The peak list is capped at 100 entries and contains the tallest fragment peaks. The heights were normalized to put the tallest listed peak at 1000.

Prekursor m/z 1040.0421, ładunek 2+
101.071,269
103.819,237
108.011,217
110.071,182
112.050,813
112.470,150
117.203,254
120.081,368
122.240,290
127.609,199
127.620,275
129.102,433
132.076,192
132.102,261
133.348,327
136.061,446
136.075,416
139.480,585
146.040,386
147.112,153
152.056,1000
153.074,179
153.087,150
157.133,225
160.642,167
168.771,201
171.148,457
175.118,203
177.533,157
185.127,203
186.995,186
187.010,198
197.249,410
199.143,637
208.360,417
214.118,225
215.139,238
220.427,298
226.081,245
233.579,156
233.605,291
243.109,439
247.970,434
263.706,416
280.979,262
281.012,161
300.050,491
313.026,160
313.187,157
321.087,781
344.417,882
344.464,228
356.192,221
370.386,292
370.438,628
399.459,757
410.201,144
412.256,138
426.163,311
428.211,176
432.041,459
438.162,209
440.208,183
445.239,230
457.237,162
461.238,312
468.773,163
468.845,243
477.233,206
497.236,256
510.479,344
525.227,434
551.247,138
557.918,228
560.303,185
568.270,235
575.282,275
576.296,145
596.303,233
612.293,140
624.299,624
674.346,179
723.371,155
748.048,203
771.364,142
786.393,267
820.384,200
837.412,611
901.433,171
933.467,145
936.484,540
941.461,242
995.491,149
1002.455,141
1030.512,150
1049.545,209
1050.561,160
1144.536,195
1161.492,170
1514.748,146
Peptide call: VVYDFVNVIQGDATLNQAL (confidence 99%)
PTMs: none
Theoretical neutral mass: 2078.0684 Da
Measured neutral mass: 2078.070 Da
Peptide ends: one end was not made by the enzyme
Peak labels:
ion	m/z
b2	199.143
b5	624.299
b7	837.412
b8	936.484
a2	171.148
immonium Y	136.075
immonium F	120.081
immonium Q	101.071
y1	132.102
a5	596.303
y4	445.239
b4	477.233
y2-H2O	185.127
b7-NH3	820.384
y4-NH3	428.211
y3-H2O	313.187
b6	723.371
y10	1030.512

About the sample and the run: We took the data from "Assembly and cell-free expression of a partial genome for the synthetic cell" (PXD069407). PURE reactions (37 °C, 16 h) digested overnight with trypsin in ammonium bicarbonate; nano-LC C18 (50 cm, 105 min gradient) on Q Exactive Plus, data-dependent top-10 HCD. Proteins were subjected to digestion with trypsin.